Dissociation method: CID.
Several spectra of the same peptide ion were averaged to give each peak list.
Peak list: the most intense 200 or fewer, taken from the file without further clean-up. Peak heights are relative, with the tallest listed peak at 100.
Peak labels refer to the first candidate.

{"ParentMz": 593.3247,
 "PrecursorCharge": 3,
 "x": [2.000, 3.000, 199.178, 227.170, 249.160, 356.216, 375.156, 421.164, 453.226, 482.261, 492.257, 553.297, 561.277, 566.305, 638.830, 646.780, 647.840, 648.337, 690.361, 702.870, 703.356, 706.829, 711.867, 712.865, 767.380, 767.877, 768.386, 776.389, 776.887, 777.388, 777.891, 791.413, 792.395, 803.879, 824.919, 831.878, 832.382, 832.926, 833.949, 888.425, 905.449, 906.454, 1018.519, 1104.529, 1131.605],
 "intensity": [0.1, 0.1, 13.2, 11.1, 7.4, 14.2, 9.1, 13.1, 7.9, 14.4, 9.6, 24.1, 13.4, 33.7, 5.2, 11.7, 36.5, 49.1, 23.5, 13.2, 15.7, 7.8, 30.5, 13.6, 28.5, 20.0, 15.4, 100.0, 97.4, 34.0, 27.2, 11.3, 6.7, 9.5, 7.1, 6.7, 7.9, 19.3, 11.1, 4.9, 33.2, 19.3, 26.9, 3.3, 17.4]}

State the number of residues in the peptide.
A total of 15 residues.

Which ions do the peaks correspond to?
- a2, 199.18
- b2, 227.17
- b3, 356.22
- int(EQY), 421.16
- y8++, 453.23
- y4, 482.26
- y5, 553.30
- y10++, 566.31
- y11-H2O++, 638.83
- y11++, 647.84
- y11++ 13C, 648.34
- y6, 690.36
- y12-H2O++, 702.87
- y12-NH3++, 703.36
- y12++, 711.87
- y13-H2O++, 767.38
- y13-H2O++ 13C, 767.88
- y13-H2O++ 13C2, 768.39
- y13++, 776.39
- y13++ 13C, 776.89
- y13++ 13C2, 777.39
- y13++ 13C3, 777.89
- y7, 791.41
- y14++, 832.93
- y8-NH3, 888.43
- y8, 905.45
- y8 13C, 906.45
- y9, 1018.52
- y10, 1131.61

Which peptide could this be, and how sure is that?
  LIEQYLLNTHAPTHK (prob. 0.99)

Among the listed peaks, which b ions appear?
b2 and b3.

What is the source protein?
Poly [ADP-ribose] polymerase 1 (PARP1, Q9ZSV1), residues 780 to 794.